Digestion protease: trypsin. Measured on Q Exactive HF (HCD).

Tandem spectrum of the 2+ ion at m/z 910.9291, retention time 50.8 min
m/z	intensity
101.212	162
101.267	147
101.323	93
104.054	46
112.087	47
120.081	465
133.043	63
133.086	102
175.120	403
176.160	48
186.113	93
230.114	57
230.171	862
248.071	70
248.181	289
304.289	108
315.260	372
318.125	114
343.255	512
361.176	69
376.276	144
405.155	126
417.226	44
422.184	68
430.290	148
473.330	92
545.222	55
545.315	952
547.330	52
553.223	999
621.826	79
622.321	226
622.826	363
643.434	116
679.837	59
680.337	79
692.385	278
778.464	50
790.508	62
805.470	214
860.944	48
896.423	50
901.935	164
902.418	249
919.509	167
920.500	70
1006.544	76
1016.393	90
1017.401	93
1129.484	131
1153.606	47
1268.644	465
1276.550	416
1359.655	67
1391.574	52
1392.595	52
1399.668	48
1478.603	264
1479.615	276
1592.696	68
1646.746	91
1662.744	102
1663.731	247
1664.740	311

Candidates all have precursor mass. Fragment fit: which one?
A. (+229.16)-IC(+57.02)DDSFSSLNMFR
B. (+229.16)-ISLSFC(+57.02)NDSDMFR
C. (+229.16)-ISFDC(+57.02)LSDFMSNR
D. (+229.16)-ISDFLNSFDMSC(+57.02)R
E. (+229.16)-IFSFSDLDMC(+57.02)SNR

D, i.e. (+229.16)-ISDFLNSFDMSC(+57.02)R. Matched b and y ions: 4 for A, 6 for B, 8 for C, 19 for D and 4 for E.

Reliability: 99%
Peak assignments:
- Imm-M, 104.054
- Imm-R-NH3, 112.087
- Imm-F, 120.081
- Imm-C(cam), 133.043
- y1, 175.120
- whole tag, 230.171
- internal-SC(+57.02), 248.071
- a1, 315.260
- y2-NH3, 318.125
- b1, 343.255
- y3-NH3, 405.155
- y3, 422.184
- b2, 430.290
- b3, 545.315
- y4, 553.223
- b4, 692.385
- b5, 805.470
- parent-H2O++, 901.935
- parent-NH3++, 902.418
- b6, 919.509
- b7, 1006.544
- y8, 1016.393
- y8 isotope, 1017.401
- y9, 1129.484
- b8, 1153.606
- b9, 1268.644
- y10, 1276.550
- y11, 1391.574
- b10, 1399.668
- y12, 1478.603
- y12 isotope, 1479.615
- b12, 1646.746